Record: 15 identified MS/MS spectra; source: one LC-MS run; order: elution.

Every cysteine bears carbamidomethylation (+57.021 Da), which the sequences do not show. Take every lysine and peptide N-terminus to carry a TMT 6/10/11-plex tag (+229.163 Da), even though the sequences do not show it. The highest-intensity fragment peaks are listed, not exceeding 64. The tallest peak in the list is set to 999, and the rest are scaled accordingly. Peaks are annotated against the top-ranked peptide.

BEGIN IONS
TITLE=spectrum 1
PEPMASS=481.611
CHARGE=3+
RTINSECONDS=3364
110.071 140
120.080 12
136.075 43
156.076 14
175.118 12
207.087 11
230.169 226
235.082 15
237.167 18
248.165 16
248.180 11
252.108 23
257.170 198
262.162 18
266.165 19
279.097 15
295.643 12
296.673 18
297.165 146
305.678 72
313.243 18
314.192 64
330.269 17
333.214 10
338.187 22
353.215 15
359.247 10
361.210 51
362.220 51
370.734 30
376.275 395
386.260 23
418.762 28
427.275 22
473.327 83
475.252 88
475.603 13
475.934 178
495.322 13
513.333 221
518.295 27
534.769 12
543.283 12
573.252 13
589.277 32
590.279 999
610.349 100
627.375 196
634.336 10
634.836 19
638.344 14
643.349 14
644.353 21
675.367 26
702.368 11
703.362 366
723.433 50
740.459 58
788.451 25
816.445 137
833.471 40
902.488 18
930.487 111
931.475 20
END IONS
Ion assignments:
- 376.275: y1 +K
- 513.333: y2 +H
- 257.170: y2(2+)
- 627.375: y3 +N
- 314.192: y3(2+)
- 740.459: y4 +L
- 370.734: y4(2+)
- 427.275: y5(2+) +I
- 361.210: b1 +M
- 475.252: b2 +N
- 590.279: b3 +D
- 703.362: b4 +I
- 816.445: b5 +L
- 930.487: b6 +N
- 359.247: y1-NH3
- 495.322: y2-H2O
- 610.349: y3-NH3
- 305.678: y3-NH3(2+)
- 723.433: y4-NH3
- 362.220: y4-NH3(2+)
- 418.762: y5-NH3(2+)
- 573.252: b3-NH3
- 333.214: a1
- 675.367: a4
- 788.451: a5
- 902.488: a6
- 475.603: p-H2O(3+)
- 475.934: p-NH3(3+)
- 252.108: int NH
- 110.071: immonium H
- 230.169: tag ion
Proposed peptides:
* MNDILNHK - 99%
Elemental formula: C57[13C]8H109N15[15N]2O17S; Observed mass: 1441.811 Da

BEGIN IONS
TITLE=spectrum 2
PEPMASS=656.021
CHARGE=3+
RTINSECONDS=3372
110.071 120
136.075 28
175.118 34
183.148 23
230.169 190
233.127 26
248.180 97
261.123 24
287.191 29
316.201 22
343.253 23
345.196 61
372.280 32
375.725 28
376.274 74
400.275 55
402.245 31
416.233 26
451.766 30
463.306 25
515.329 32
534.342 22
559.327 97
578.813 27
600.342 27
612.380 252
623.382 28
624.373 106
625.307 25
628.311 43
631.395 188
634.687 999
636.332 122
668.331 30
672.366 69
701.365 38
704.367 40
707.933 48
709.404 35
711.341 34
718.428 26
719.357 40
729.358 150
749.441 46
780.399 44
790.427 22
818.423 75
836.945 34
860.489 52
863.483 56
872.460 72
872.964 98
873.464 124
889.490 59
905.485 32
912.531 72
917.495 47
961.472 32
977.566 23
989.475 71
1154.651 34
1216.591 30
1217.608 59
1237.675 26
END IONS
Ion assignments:
- 376.274: y1 +K
- 463.306: y2 +S
- 534.342: y3 +A
- 631.395: y4 +P
- 316.201: y4(2+)
- 451.766: y6(2+) +RD
- 704.367: y10(2+)
- 343.253: b1 +L
- 559.327: b3 +TD
- 719.357: b4 +C
- 818.423: b5 +V
- 917.495: b6 +V
- 668.331: b9(2+) +M[Oxidation]RD
- 672.366: y10-CH4SO(2+)
- 790.427: a5
- 634.687: p-CH4SO(3+)
- 230.169: tag ion
Proposed peptides:
* LTDCVVM[Oxidation]RDPASK - 99%
Elemental formula: C77[13C]8H146N20[15N]2O26S2; Observed mass: 1965.041 Da

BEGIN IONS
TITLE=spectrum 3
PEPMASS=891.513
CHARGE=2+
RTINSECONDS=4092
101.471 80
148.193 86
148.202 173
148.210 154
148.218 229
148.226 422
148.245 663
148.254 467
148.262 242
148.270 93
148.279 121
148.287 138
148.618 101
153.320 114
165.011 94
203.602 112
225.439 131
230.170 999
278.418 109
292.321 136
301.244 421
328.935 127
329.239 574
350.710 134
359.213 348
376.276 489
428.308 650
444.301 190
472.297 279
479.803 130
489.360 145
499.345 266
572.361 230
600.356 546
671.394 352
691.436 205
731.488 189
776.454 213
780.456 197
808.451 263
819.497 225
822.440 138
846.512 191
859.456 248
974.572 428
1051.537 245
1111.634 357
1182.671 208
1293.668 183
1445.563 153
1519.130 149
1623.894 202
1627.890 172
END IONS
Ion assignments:
- 376.276: y1 +K
- 489.360: y2 +L
- 731.488: y4 +EL
- 846.512: y5 +D
- 974.572: y7 +GA
- 1111.634: y8 +H
- 1182.671: y9 +A
- 359.213: b1 +E
- 472.297: b2 +L
- 600.356: b3 +Q
- 671.394: b4 +A
- 808.451: b5 +H
- 1051.537: b8 +GAD
- 1293.668: b10 +EL
- 444.301: a2
- 572.361: a3
- 780.456: a5
- 230.170: tag ion
Proposed peptides:
* ELQAHGADELLK - 99%
Elemental formula: C73[13C]8H134N18[15N]2O24; Observed mass: 1781.011 Da

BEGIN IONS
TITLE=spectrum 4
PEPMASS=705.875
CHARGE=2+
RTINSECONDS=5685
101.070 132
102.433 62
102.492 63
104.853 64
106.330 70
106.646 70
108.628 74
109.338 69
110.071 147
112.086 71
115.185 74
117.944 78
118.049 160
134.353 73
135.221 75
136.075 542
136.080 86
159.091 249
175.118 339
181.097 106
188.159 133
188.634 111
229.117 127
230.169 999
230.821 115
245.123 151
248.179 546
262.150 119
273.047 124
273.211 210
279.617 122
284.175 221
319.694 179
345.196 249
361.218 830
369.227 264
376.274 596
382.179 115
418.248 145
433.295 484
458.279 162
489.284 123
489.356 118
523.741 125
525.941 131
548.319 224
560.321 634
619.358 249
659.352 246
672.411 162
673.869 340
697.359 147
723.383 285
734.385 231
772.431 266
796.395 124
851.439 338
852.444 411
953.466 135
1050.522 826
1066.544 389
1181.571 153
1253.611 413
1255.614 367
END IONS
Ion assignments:
- 175.118: y1 +R
- 262.150: y2 +S
- 361.218: y3 +V
- 953.466: y8
- 1066.544: y9 +I
- 345.196: b1 +D
- 458.279: b2 +I
- 659.352: b4 +NS
- 772.431: b5 +L
- 1050.522: b7 +YD
- 245.123: y2-NH3
- 734.385: y6-H2O
- 697.359: p-NH3(2+)
- 112.086: immonium R-NH3
- 136.075: immonium Y
- 230.169: tag ion
Proposed peptides:
* DINSLYDVSR - 99%
Elemental formula: C58[13C]4H100N15[15N]O21; Observed mass: 1409.735 Da

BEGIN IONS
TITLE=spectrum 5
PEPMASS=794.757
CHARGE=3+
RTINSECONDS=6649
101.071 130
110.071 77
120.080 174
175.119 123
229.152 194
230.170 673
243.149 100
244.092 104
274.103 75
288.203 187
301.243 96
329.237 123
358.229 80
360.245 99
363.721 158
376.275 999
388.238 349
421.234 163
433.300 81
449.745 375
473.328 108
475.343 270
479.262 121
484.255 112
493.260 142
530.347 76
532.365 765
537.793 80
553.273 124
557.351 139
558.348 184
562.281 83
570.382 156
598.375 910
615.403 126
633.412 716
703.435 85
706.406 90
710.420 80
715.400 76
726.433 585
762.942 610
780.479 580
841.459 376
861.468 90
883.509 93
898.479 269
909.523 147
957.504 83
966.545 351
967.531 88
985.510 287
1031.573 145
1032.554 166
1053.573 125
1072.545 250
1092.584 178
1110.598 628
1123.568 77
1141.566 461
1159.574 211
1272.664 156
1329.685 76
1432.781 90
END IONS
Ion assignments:
- 376.275: y1 +K
- 475.343: y2 +V
- 532.365: y3 +G
- 633.412: y4 +T
- 780.479: y5 +F
- 909.523: y6 +E
- 966.545: y7 +G
- 1053.573: y8 +S
- 1110.598: y9 +G
- 388.238: b2 +GT
- 598.375: b4 +PI
- 726.433: b5 +Q
- 841.459: b6 +D
- 898.479: b7 +G
- 985.510: b8 +S
- 1072.545: b9 +S
- 1159.574: b10 +S
- 1272.664: b11 +L
- 1329.685: b12 +G
- 615.403: y4-H2O
- 1092.584: y9-H2O
- 1141.566: b10-H2O
- 360.245: a2
- 570.382: a4
- 244.092: int QD
- 274.103: int SGE
- 101.071: immonium Q
- 120.080: immonium F
- 230.170: tag ion
Proposed peptides:
* GTPIQDGSSSLGSGEFTGVK - 99%
Elemental formula: C97[13C]8H170N24[15N]2O36; Observed mass: 2381.249 Da

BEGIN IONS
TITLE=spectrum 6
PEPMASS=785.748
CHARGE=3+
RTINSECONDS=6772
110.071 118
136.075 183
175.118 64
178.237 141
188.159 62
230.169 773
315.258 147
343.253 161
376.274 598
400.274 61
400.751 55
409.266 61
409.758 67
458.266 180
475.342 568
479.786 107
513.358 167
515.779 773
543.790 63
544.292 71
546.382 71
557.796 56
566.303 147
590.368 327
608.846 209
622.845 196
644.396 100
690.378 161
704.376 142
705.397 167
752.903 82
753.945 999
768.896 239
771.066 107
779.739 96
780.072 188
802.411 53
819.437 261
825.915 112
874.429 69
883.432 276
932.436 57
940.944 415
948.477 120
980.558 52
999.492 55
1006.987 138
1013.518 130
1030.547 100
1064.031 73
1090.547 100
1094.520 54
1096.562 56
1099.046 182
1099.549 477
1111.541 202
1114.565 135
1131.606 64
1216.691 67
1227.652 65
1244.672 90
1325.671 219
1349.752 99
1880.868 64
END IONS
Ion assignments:
- 376.274: y1 +K
- 475.342: y2 +V
- 590.368: y3 +D
- 705.397: y4 +D
- 819.437: y5 +N
- 948.477: y6 +E
- 1111.541: y7 +Y
- 1325.671: y9 +TI
- 1006.987: y15(2+)
- 343.253: b1 +L
- 400.274: b2 +G
- 513.358: b3 +L
- 644.396: b4 +M
- 400.751: b5(2+) +R
- 458.266: b6(2+) +D
- 1030.547: b7 +D
- 515.779: b7(2+)
- 1131.606: b8 +T
- 566.303: b8(2+)
- 1244.672: b9 +I
- 622.845: b9(2+)
- 704.376: b10(2+) +Y
- 768.896: b11(2+) +E
- 825.915: b12(2+) +N
- 883.432: b13(2+) +D
- 1880.868: b14 +D
- 940.944: b14(2+)
- 802.411: y5-NH3
- 1094.520: y7-NH3
- 1013.518: b7-NH3
- 1114.565: b8-NH3
- 1227.652: b9-NH3
- 874.429: b13-H2O(2+)
- 932.436: b14-NH3(2+)
- 315.258: a1
- 1216.691: a9
- 779.739: p-H2O(3+)
- 780.072: p-NH3(3+)
- 136.075: immonium Y
- 230.169: tag ion
Proposed peptides:
* LGLMRDDTIYENDDVK - 99%
Elemental formula: C96[13C]8H169N23[15N]2O34S; Observed mass: 2354.222 Da

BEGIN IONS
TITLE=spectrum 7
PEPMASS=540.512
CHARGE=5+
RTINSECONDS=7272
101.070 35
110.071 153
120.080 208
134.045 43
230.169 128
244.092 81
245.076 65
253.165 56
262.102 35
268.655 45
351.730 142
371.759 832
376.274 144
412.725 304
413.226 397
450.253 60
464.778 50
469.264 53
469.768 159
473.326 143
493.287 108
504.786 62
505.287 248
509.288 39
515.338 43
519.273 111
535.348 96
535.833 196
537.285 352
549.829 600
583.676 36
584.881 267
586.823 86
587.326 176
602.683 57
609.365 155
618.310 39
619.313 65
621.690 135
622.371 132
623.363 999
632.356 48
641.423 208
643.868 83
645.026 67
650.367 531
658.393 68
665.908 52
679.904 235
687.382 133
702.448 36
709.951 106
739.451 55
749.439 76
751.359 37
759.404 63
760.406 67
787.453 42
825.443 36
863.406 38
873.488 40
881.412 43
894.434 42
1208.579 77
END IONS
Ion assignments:
- 376.274: y1 +K
- 473.326: y2 +P
- 371.759: y4(2+) +LR
- 535.348: y7(2+) +LVD
- 584.881: y8(2+) +V
- 641.423: y9(2+) +L
- 709.951: y10(2+) +H
- 583.676: y13(3+) +TDN
- 602.683: y14(3+) +G
- 621.690: y15(3+) +G
- 450.253: b2 +GY
- 537.285: b3 +S
- 650.367: b4 +L
- 749.439: b5 +V
- 519.273: b3-H2O
- 632.356: b4-H2O
- 509.288: a3
- 622.371: a4
- 110.071: immonium H
- 230.169: tag ion
Proposed peptides:
* GYSLVSGGTDNHLVLVDLRPK - 99%
Elemental formula: C115[13C]8H202N30[15N]2O35; Observed mass: 2697.524 Da

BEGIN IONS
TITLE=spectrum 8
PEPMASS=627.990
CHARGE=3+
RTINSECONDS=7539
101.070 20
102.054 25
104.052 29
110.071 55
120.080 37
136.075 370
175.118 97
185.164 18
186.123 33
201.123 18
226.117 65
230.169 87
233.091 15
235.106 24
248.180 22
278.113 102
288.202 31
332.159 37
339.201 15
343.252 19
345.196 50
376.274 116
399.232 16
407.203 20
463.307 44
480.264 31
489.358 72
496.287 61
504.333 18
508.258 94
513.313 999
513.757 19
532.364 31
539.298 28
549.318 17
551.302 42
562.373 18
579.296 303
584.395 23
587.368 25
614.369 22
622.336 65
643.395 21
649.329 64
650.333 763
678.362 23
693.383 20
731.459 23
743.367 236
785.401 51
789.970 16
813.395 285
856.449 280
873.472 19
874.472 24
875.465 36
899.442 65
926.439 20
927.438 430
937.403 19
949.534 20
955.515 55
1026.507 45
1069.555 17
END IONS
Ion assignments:
- 175.118: y1 +R
- 288.202: y2 +L
- 513.313: y4 +PQ
- 743.367: y6 +DD
- 856.449: y7 +L
- 955.515: y8 +V
- 1069.555: y9 +N
- 345.196: b1 +D
- 508.258: b2 +Y
- 579.296: b3 +A
- 650.333: b4 +A
- 813.395: b5 +Y
- 927.438: b6 +N
- 1026.507: b7 +V
- 399.232: y3-NH3
- 496.287: y4-NH3
- 480.264: a2
- 551.302: a3
- 622.336: a4
- 785.401: a5
- 899.442: a6
- 226.117: int PQ
- 235.106: int YA
- 278.113: int YN
- 339.201: int PQL
- 101.070: immonium Q
- 136.075: immonium Y
- 230.169: tag ion
Proposed peptides:
* DYAAYNVLDDPQLR - 99%
Elemental formula: C81[13C]4H129N20[15N]O27; Observed mass: 1880.948 Da

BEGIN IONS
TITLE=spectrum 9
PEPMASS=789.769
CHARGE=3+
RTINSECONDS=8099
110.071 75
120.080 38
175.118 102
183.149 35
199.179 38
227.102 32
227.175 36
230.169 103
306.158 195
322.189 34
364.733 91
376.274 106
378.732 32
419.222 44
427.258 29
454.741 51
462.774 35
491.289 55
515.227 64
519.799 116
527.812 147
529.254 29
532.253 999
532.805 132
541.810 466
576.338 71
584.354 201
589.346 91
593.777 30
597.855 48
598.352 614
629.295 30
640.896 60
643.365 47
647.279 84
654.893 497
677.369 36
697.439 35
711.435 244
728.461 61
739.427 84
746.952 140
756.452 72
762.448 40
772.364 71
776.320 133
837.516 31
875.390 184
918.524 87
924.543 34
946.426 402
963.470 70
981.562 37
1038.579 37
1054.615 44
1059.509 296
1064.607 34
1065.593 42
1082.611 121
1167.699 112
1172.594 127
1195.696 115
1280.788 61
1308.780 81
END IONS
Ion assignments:
- 175.118: y1 +R
- 306.158: y2 +M
- 532.253: y4 +PE
- 647.279: y5 +D
- 776.320: y6 +E
- 875.390: y7 +V
- 946.426: y8 +A
- 1059.509: y9 +L
- 1172.594: y10 +L
- 643.365: b3 +REQ
- 322.189: b3(2+)
- 756.452: b4 +I
- 378.732: b4(2+)
- 427.258: b5(2+) +P
- 924.543: b6 +A
- 462.774: b6(2+)
- 981.562: b7 +G
- 491.289: b7(2+)
- 1082.611: b8 +T
- 541.810: b8(2+)
- 1195.696: b9 +L
- 598.352: b9(2+)
- 1308.780: b10 +L
- 654.893: b10(2+)
- 711.435: b11(2+) +L
- 746.952: b12(2+) +A
- 918.524: b15(2+) +VED
- 515.227: y4-NH3
- 739.427: b4-NH3
- 1064.607: b8-H2O
- 1065.593: b8-NH3
- 532.805: b8-H2O(2+)
- 589.346: b9-H2O(2+)
- 728.461: a4
- 1054.615: a8
- 1167.699: a9
- 1280.788: a10
- 199.179: int LL-CO
- 227.102: int PE
- 227.175: int LL
- 230.169: tag ion
Proposed peptides:
* REQIPAGTLLLAVEDPEMR - 99%
Elemental formula: C100[13C]4H176N27[15N]O32S; Observed mass: 2366.285 Da

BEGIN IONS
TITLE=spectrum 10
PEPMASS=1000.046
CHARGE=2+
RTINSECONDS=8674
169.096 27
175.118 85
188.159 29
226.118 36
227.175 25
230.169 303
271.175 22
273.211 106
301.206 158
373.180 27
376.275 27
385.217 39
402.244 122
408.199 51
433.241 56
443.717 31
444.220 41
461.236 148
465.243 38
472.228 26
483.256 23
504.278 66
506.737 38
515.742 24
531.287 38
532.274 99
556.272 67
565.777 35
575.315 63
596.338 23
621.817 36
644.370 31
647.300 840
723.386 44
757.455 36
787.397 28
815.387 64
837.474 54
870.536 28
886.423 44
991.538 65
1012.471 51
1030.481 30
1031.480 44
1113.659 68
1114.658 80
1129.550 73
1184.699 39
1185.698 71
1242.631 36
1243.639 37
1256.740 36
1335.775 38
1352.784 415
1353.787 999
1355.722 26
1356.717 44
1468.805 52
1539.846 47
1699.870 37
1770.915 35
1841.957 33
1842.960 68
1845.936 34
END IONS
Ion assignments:
- 175.118: y1 +R
- 402.244: y3 +NL
- 531.287: y4 +E
- 644.370: y5 +L
- 757.455: y6 +L
- 870.536: y7 +I
- 1113.659: y10 +GSV
- 1184.699: y11 +A
- 1352.784: y13 +PA
- 301.206: b1 +A
- 461.236: b2 +C
- 532.274: b3 +A
- 647.300: b4 +D
- 815.387: b6 +PA
- 886.423: b7 +A
- 1030.481: b9 +GS
- 1129.550: b10 +V
- 1242.631: b11 +I
- 1355.722: b12 +L
- 1468.805: b13 +L
- 271.175: y2-NH3
- 385.217: y3-NH3
- 1012.471: b9-H2O
- 273.211: a1
- 433.241: a2
- 504.278: a3
- 787.397: a6
- 991.538: p-NH3(2+)
- 169.096: int PA
- 227.175: int IL
- 483.256: int PAAGSV
- 230.169: tag ion
- 1114.658: y10 M+1
- 1243.639: b11 M+1
Proposed peptides:
* ACADPAAGSVILLENLR - 99%
Elemental formula: C83[13C]4H148N23[15N]O27S; Observed mass: 1998.077 Da

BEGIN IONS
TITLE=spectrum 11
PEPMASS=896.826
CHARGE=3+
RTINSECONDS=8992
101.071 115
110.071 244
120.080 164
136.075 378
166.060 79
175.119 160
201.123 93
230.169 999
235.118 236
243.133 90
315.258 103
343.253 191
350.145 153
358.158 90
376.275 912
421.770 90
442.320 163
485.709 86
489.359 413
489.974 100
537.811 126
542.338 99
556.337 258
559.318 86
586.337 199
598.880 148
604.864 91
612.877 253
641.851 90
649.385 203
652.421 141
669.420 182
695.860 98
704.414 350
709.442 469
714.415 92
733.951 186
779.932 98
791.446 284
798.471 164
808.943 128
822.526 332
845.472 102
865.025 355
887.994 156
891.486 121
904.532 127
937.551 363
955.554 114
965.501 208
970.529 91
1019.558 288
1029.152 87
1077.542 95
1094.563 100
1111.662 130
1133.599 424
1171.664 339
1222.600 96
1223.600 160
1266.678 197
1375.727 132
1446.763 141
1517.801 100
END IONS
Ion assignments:
- 376.275: y1 +K
- 489.359: y2 +I
- 652.421: y3 +Y
- 709.442: y4 +G
- 822.526: y5 +I
- 937.551: y6 +D
- 537.811: y7(2+) +H
- 1171.664: y8 +P
- 586.337: y8(2+)
- 343.253: b1 +I
- 442.320: b2 +V
- 704.414: b4 +FD
- 791.446: b5 +S
- 904.532: b6 +I
- 1019.558: b7 +D
- 1133.599: b8 +N
- 1375.727: b10 +LE
- 1446.763: b11 +A
- 1517.801: b12 +A
- 315.258: a1
- 201.123: int SI
- 235.118: int PH
- 243.133: int LE
- 350.145: int PHD
- 110.071: immonium H
- 120.080: immonium F
- 136.075: immonium Y
- 230.169: tag ion
Proposed peptides:
* IVFDSIDNLEAAPHDIGYIK - 99%
Elemental formula: C118[13C]8H196N26[15N]2O36; Observed mass: 2687.456 Da
Probably mixed in: LLREELQLLQEQGSYVGEVVR (3+, m/z 896.50): y1 175.119, y5 559.318, y9 965.501, b7 1111.662, y11 1222.600

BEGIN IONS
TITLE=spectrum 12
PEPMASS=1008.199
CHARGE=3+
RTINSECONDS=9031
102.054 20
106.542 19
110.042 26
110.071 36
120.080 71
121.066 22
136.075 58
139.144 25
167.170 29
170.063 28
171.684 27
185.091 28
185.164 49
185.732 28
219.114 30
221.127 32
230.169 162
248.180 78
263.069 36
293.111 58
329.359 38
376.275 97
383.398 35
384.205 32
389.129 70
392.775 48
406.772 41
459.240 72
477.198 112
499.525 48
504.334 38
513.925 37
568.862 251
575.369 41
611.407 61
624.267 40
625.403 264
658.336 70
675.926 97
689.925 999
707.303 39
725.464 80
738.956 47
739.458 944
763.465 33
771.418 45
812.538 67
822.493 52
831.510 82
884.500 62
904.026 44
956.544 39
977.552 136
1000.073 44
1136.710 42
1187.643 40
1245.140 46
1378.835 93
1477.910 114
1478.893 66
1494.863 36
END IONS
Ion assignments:
- 812.538: b4
- 406.772: b4(2+)
- 1136.710: b7 +PLN
- 568.862: b7(2+)
- 625.403: b8(2+) +L
- 1378.835: b9 +E
- 689.925: b9(2+)
- 1477.910: b10 +V
- 739.458: b10(2+)
- 977.552: b14(2+)
- 1187.643: b18(2+)
- 1245.140: b19(2+) +D
- 822.493: b12-H2O(2+)
- 904.026: b13-H2O(2+)
- 185.091: int PS
- 263.069: int DM[Oxidation]
- 293.111: int YE
- 389.129: int TGDD
- 477.198: int PSYE
- 624.267: int PSYEF
- 102.054: immonium E
- 120.080: immonium F
- 136.075: immonium Y
- 230.169: tag ion
Proposed peptides:
* KGPAPLNLEVPSYEFTGDDM[Oxidation]VIVG - 90%
Elemental formula: C131[13C]8H218N28[15N]2O42S; Observed mass: 3021.575 Da

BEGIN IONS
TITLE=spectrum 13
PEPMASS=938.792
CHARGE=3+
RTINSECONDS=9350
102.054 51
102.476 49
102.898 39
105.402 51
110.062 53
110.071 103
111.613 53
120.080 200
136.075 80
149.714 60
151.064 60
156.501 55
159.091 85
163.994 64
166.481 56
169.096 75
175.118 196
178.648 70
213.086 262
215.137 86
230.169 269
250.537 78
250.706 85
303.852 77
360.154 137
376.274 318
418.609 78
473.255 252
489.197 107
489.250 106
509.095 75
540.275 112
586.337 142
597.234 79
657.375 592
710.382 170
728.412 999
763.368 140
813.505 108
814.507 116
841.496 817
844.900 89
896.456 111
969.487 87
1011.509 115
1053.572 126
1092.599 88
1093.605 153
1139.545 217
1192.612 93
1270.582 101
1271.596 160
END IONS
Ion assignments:
- 175.118: y1 +R
- 540.275: y4 +TTY
- 710.382: y6 +GL
- 896.456: y7 +W
- 1139.545: y9 +EN
- 1270.582: y10 +M
- 473.255: b2 +QD
- 586.337: b3 +L
- 657.375: b4 +A
- 728.412: b5 +A
- 841.496: b6 +I
- 1053.572: b8 +PD
- 813.505: a6
- 213.086: int PD
- 215.137: int LT
- 360.154: int PDF
- 489.197: int PDFE
- 102.054: immonium E
- 120.080: immonium F
- 136.075: immonium Y
- 159.091: immonium W
- 230.169: tag ion
Proposed peptides:
* QDLAAIPDFESGAMENWGLTTYR - 99%
Elemental formula: C122[13C]4H189N30[15N]O40S; Observed mass: 2813.354 Da

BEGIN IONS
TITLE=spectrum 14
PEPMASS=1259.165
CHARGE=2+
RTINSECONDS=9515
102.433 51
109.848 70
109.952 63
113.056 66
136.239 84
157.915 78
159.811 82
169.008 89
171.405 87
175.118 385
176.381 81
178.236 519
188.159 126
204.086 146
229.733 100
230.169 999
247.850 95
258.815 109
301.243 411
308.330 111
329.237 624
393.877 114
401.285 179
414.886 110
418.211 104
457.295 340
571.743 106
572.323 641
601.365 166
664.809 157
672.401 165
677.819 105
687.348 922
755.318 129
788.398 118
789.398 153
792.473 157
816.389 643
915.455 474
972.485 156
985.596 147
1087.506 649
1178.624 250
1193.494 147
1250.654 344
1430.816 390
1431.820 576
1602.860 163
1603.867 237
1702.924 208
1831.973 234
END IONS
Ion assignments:
- 175.118: y1 +R
- 401.285: y3 +LL
- 601.365: y5 +AE
- 672.401: y6 +A
- 985.596: y9 +TVL
- 1430.816: y14
- 1602.860: y16 +GD
- 329.237: b1 +V
- 457.295: b2 +Q
- 572.323: b3 +D
- 687.348: b4 +D
- 816.389: b5 +E
- 915.455: b6 +V
- 972.485: b7 +G
- 1087.506: b8 +D
- 301.243: a1
- 788.398: a5
- 1250.654: p-NH3(2+)
- 230.169: tag ion
- 1431.820: y14 M+1
- 1603.867: y16 M+1
Proposed peptides:
* VQDDEVGDGTTSVTVLAAELLR - 99%
Elemental formula: C104[13C]4H182N27[15N]O40; Observed mass: 2516.315 Da

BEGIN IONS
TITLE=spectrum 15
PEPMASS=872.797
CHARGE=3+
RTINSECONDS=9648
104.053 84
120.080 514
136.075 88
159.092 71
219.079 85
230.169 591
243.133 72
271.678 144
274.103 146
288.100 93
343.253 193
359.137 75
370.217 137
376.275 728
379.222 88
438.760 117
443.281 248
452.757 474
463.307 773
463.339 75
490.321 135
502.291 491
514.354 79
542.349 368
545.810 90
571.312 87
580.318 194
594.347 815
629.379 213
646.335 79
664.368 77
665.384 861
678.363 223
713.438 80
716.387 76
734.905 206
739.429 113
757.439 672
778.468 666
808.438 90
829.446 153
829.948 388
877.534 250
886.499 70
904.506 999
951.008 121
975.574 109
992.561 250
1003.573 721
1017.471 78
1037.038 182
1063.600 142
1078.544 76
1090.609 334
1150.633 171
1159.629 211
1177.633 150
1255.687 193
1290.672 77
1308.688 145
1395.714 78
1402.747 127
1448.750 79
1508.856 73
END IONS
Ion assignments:
- 376.275: y1 +K
- 463.307: y2 +S
- 594.347: y3 +M
- 665.384: y4 +A
- 778.468: y5 +L
- 877.534: y6 +V
- 992.561: y7 +D
- 1063.600: y8 +A
- 1150.633: y9 +S
- 443.281: b2 +NV
- 542.349: b3 +V
- 629.379: b4 +S
- 757.439: b5 +Q
- 904.506: b6 +F
- 1003.573: b7 +V
- 1090.609: b8 +S
- 1177.633: b9 +S
- 1308.688: b10 +M
- 1395.714: b11 +S
- 646.335: y11-NH3(2+)
- 1078.544: y19-H2O(2+)
- 739.429: b5-H2O
- 886.499: b6-H2O
- 1159.629: b9-H2O
- 1290.672: b10-H2O
- 1448.750: b12-H2O
- 514.354: a3
- 975.574: a7
- 219.079: int SM
- 274.103: int SAD
- 104.053: immonium M
- 120.080: immonium F
- 230.169: tag ion
Proposed peptides:
* NVVSQFVSSMSASADVLAMSK - 99%
Elemental formula: C107[13C]8H192N26[15N]2O36S2; Observed mass: 2615.369 Da

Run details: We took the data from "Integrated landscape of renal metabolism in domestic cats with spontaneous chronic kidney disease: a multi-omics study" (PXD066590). Origin (species): Felis catus. The sample: material: kidney cortex. Cleaved with trypsin. Recorded on Orbitrap Fusion Lumos.